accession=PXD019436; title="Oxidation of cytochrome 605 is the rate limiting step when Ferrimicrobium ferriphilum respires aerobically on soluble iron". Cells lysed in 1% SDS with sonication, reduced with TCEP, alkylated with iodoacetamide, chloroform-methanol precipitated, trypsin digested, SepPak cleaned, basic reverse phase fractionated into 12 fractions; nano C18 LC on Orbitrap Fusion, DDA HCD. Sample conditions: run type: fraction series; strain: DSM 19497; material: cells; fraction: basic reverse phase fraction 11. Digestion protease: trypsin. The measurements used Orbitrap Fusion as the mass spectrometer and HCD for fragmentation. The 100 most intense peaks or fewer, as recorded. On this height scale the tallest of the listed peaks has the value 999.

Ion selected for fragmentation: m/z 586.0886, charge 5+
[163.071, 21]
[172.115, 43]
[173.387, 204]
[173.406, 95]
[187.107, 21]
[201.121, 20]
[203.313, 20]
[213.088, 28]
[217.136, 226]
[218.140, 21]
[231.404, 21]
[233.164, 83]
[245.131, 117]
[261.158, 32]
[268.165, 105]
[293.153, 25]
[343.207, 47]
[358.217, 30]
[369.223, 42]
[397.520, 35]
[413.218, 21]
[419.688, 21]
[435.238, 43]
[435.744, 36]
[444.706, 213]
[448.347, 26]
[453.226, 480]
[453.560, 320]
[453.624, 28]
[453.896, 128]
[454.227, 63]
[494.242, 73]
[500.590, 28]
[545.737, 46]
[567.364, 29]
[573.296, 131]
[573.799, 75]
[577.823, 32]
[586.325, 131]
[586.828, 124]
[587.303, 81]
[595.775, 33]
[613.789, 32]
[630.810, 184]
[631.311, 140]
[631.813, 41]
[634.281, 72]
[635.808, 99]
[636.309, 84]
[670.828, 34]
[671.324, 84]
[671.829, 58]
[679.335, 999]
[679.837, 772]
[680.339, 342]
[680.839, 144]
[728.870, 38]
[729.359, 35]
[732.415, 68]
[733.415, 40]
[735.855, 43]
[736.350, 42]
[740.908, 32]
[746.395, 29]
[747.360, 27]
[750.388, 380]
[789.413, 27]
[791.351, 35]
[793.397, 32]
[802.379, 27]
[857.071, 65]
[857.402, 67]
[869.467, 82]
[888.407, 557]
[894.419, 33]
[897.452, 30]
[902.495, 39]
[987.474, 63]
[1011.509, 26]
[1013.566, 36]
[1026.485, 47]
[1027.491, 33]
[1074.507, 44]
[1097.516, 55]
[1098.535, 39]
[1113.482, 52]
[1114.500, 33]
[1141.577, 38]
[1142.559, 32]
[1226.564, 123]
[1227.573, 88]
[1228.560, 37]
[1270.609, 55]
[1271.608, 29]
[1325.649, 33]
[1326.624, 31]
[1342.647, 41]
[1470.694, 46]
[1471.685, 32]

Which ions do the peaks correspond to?
343.207 -> y3+ +PAR, 732.415 -> y7+, 869.467 -> y8+ +H, 435.238 -> y8++, 573.296 -> y10++ +FE, 630.810 -> y11++ +D, 679.335 -> y12++ +P, 453.226 -> y12+++, 728.870 -> y13++ +V, 793.397 -> y14++ +E, 857.071 -> y22+++, 245.131 -> b2+ +MI, 358.217 -> b3+ +L, 1141.577 -> b9+, 1270.609 -> b10+ +E, 635.808 -> b10++, 671.324 -> b11++ +A, 1470.694 -> b12+ +E, 735.855 -> b12++, 1228.560 -> b21++, 894.419 -> b23+++ +KP, 670.828 -> y12-NH3++, 1074.507 -> y19-NH3++, 217.136 -> a2+, 213.088 -> int. PD, 233.164 -> int. LF-CO, 261.158 -> int. LF, 218.140 -> a2+ isotope, 435.744 -> y8++ isotope, 453.560 -> y12+++ isotope, 453.896 -> y12+++ 2nd isotope, 454.227 -> y12+++ 3rd isotope, 573.799 -> y10++ isotope, 631.311 -> y11++ isotope, 631.813 -> y11++ 2nd isotope, 636.309 -> b10++ isotope, 671.829 -> b11++ isotope, 679.837 -> y12++ isotope, 680.339 -> y12++ 2nd isotope, 680.839 -> y12++ 3rd isotope, 733.415 -> y7+ isotope, 736.350 -> b12++ isotope, 857.402 -> y22+++ isotope, 1271.608 -> b10+ isotope, 1471.685 -> b12+ isotope

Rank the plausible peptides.
#1 MILFQEHELEAEVPDFEHGGFKPAR - high, 99%

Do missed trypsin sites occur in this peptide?
Missed sites: 0.

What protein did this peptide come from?
Galactose-1-phosphate uridylyltransferase (FEAC_00740, A0A0D8FYY5), residues 1 to 25.